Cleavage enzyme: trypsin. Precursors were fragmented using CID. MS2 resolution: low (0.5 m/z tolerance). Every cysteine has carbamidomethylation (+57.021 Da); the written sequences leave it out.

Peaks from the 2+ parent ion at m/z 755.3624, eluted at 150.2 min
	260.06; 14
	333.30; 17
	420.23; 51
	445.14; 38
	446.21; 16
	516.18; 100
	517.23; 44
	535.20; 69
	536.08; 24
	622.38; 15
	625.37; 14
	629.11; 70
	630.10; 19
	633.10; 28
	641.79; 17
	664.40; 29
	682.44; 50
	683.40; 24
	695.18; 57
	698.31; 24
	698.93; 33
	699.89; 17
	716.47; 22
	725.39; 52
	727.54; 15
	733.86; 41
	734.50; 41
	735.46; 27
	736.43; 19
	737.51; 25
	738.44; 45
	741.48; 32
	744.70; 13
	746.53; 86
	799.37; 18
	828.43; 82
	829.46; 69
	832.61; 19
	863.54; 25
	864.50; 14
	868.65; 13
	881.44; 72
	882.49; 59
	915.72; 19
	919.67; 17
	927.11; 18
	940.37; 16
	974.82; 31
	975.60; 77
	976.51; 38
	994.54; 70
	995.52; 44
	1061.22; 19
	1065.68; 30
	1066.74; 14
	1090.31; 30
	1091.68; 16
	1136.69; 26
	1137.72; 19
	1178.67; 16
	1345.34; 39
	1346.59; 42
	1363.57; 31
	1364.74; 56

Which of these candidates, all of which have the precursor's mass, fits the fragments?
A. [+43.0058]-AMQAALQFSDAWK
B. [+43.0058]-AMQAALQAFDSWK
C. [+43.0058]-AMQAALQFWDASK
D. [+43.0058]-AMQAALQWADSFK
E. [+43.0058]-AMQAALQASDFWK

Answer: B

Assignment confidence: 0.90
Fragment assignments:
333.30: y2
420.23: y3
445.14: b4
446.21: b4 13C
516.18: b5
517.23: b5 13C
535.20: y4
536.08: y4 13C
633.10: y11²⁺
664.40: y5-H2O
682.44: y5
683.40: y5 13C
698.31: y12²⁺
746.53: p-H2O²⁺
828.43: b8
881.44: y7
975.60: b9
976.51: b9 13C
994.54: y8
995.52: y8 13C
1065.68: y9
1066.74: y9 13C
1136.69: y10
1137.72: y10 13C
1363.57: b12